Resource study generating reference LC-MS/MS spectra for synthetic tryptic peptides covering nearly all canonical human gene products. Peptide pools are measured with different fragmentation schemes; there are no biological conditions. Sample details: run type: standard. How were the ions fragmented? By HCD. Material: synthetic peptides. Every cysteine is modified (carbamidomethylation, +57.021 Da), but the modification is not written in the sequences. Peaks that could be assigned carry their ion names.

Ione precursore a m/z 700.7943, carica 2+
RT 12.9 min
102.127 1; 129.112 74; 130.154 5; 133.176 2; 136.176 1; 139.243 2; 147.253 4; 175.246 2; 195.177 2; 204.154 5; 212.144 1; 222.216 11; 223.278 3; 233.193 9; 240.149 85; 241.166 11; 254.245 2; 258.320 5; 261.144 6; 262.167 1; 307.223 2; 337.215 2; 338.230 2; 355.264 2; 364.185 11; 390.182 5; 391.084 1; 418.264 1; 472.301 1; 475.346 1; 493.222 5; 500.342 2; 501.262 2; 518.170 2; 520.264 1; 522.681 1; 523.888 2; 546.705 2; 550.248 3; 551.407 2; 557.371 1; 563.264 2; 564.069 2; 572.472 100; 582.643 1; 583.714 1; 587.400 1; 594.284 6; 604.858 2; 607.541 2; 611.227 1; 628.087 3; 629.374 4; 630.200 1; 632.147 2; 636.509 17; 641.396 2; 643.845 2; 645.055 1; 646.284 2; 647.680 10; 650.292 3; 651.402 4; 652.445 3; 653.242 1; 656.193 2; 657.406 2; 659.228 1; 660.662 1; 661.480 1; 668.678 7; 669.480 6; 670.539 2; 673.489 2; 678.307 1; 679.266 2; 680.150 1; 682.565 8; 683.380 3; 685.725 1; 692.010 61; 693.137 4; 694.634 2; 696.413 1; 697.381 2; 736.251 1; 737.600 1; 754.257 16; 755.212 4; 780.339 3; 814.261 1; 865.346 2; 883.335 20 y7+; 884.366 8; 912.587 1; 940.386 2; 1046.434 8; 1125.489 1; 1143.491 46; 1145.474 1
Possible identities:
* EKPYECTECGK [60%]